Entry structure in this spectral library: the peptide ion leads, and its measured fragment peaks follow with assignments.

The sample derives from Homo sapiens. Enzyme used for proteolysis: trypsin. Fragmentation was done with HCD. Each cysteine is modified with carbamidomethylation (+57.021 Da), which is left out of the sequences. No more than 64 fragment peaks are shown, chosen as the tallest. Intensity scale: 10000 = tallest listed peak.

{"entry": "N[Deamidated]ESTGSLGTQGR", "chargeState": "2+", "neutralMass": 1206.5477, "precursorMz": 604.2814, "m_z": [518.269,775.406,245.077,217.082,963.486,631.353,876.452,718.385,314.099,461.246,181.061,232.140,360.200,199.072,415.146,927.458,171.077,464.237,332.109,228.098,928.473,945.477,473.241,757.396,189.087,161.092,296.088,175.119,758.385,455.233,541.191,158.093,397.135,858.452,246.107,116.071,410.203,143.082,501.247,454.160,379.204,654.275,595.279,429.722,701.364,315.132,500.260,586.275,343.172,946.469,392.192,328.116,304.114,185.056,472.168,341.181,157.061,523.178,552.874,286.104,279.110,297.120,461.304,482.252], "rel": [10000,9854,6553,6504,5801,4392,4282,3743,2656,2013,1824,1302,1294,1224,1181,1052,934,866,793,754,729,691,645,612,595,585,562,552,518,483,286,283,281,281,257,252,248,243,242,241,231,221,217,215,213,212,206,200,199,192,188,173,166,163,160,154,152,149,147,146,142,139,132,128], "annotation": ["y5","y8","b2","a2","y10","y6","y9","y7","b3-H2O","y4","","y2","y3","","b4-H2O","","int(ST-H2O)","","b3","int(STG-H2O)","","y10-H2O","y10-H2O 2+","y8-H2O","int(ST)","int(ST-CO)","","y1","y8-NH3","","","y1-NH3","","y9-H2O","int(STG)","","","","y5-NH3","","y8-H2O 2+","","precursor-H2O 2+","y9-H2O 2+","y7-NH3","","y5-H2O","","y3-NH3","","","","a3","","b5-H2O","","","","","","","","",""]}
Estimated confidence: 0.99